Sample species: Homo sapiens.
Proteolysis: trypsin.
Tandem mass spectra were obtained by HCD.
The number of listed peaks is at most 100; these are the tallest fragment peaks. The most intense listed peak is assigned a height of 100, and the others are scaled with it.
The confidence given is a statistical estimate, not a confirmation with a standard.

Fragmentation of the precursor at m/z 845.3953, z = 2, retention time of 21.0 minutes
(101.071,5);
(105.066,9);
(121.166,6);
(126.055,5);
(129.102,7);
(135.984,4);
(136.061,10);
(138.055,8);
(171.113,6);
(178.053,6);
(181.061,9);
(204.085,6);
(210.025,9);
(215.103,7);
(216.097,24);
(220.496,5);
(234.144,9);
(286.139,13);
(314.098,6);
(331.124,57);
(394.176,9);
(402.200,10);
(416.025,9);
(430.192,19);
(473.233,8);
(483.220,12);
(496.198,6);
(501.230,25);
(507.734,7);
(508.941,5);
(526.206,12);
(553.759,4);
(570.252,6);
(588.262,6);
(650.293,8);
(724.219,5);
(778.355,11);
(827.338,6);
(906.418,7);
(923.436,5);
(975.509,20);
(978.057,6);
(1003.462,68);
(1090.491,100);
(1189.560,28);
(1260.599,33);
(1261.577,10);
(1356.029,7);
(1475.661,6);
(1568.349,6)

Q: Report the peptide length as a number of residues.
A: Its length is 15 residues.

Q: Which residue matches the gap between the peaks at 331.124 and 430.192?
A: The gap comes to 99.068. The residue that fits is valine (V), residue mass 99.068.

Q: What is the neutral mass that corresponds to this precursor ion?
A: 1688.776 Da. Working: subtract the proton mass 1.00728 from the m/z, then multiply by 2.

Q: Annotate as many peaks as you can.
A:
y_2 +SK: 234.144
y_3 +C(+57.02): 394.176
y_5 +QQ: 650.293
y_6 +Q: 778.355
y_8 +PQ: 1003.462
y_9 +S: 1090.491
y_10 +V: 1189.560
y_11 +A: 1260.599
b_2 +SQ: 216.097
b_3 +D: 331.124
b_4 +V: 430.192
b_5 +A: 501.230
y_1-H2O: 129.102
b_3-NH3: 314.098
b_5-H2O: 483.220
a_4: 402.200
a_5: 473.233
VA internal: 171.113
DV internal: 215.103
DVA internal: 286.139
Imm-Q: 101.071

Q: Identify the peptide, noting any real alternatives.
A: SQDVAVSPQQQQC(+57.02)SK
Confidence in the match: 0.99
Other contenders: none in contention

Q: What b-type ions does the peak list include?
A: b2, b3, b4 and b5.